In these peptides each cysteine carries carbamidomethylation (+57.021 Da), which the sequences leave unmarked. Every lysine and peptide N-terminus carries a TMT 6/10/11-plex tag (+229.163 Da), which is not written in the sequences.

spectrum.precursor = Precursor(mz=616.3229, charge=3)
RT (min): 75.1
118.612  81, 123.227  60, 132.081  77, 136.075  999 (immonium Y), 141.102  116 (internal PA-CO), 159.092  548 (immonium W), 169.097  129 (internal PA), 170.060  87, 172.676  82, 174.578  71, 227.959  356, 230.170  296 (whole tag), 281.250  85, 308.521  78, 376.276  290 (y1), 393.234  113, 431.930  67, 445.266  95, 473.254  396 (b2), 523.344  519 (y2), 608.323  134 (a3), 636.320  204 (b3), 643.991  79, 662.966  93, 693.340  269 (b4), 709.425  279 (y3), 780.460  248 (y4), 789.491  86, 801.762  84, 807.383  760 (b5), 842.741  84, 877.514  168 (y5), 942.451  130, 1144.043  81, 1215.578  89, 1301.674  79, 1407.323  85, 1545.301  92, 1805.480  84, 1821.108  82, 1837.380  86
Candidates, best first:
1. DQYGNYPAWFK (prob. 0.99)
Molecular formula: C83[13C]8H125N17[15N]2O22; Share of listed intensity explained: 68%; Backbone bonds with an ion: 9 of 10; From protein: GEO12024p1 (Dmel\CG15019, Q9VZC8); Protein positions: 106-116; Organism: Drosophila melanogaster; Measured neutral mass: 1845.947 Da; Residues whose order the peaks leave open: D1-Q2

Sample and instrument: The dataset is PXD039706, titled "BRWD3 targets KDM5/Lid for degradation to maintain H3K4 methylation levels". Taxon: Drosophila melanogaster. Experimental condition: material: embryos; time: 18-24 h after egg laying; extract: anti-HA immunoprecipitation; mixed conditions: BRWD3-HA IP and Oregon-R control IP, 3 replicates each. Protein cleavage by trypsin. Tandem mass spectra were obtained on Orbitrap Fusion by means of HCD fragmentation.